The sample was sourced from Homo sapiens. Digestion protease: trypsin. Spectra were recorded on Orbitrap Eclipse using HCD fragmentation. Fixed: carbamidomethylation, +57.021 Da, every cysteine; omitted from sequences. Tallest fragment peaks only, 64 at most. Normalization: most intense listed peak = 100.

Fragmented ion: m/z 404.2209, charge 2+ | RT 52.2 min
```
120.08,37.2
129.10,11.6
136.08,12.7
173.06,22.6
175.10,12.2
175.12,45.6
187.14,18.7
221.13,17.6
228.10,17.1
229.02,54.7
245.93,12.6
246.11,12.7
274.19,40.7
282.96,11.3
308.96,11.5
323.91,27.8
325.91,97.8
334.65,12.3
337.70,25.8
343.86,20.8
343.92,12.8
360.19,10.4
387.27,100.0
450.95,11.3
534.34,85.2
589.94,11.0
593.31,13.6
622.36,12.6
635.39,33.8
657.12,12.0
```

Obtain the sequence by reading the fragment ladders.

Given a precursor m/z of 404.2209 and a charge of 2+, the neutral mass equals 806.427 Da.

y series, read from the C-terminus, beginning at water plus a proton (19.018):
y1 175.12: +156.10 = R
y2 274.19: +99.07 = V
y3 387.27: +113.08 = L/I
y4 534.34: +147.07 = F
y5 635.39: +101.05 = T
Last y ion to whole peptide (MH+): 172.04 = tentatively D + G, order unknown

What the steps support is <gap 172.04>TFLVR; they leave the rest open. Any L could be I.

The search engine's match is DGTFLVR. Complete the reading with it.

The gap of 172.04 is DG, calculated 172.048.
The whole peptide comes to 806.429 Da, against 806.427 measured.

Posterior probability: 0.99
Peak identities:
y1: 175.12
y2: 274.19
y3: 387.27
y4: 534.34
y5: 635.39
b2: 173.06
y6-H2O^2: 337.70
a3: 246.11
immonium F: 120.08